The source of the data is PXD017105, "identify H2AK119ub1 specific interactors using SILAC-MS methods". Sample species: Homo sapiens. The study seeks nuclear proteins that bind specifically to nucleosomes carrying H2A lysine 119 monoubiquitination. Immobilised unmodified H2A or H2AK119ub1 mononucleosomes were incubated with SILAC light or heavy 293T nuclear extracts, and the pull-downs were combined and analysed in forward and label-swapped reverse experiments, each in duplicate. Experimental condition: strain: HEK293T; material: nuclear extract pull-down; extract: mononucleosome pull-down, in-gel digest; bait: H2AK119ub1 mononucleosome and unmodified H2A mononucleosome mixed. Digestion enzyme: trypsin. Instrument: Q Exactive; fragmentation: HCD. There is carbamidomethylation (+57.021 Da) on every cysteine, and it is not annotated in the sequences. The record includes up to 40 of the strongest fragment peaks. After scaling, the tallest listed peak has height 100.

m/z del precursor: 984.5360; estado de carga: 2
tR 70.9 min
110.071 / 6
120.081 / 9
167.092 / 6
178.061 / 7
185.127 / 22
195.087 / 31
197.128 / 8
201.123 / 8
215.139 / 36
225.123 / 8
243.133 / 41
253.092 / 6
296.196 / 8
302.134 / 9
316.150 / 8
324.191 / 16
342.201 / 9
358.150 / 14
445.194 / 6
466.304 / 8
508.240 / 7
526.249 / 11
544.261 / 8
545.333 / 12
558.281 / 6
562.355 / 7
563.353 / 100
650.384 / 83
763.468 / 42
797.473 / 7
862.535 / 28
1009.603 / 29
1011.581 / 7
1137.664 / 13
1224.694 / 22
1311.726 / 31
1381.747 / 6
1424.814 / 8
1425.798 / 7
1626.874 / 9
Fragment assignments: imm F at 120.081, y1 at 185.127, internal-LS at 201.123, a2 at 215.139, b2-H2O at 225.123, b2 at 243.133, internal-VSD at 302.134, internal-SDL at 316.150, b3-H2O at 324.191, b3 at 342.201, y4 at 466.304, b5-H2O at 526.249, b5 at 544.261, y5 at 563.353, y6 at 650.384, y7 at 763.468, y8 at 862.535, y9 at 1009.603, y10 at 1137.664, y11 at 1224.694, y12 at 1311.726, y13 at 1424.814, y15 at 1626.874
Suggested sequence: ELVSDLSSQFVISPPALR[Label:13C(6)15N(4)]
ID confidence: secure
Could also be: nothing close
Elemental formula: C82[13C]6H144N18[15N]4O28
Calculated mass: 1967.0603 Da
Precursor error: -1.5 ppm
Explained intensity: 79%
Protein: Protein ELYS (AHCTF1, Q8WYP5)
Protein's organism: Homo sapiens
Order taken from the database: E1-L2, S4-D5, P15-L17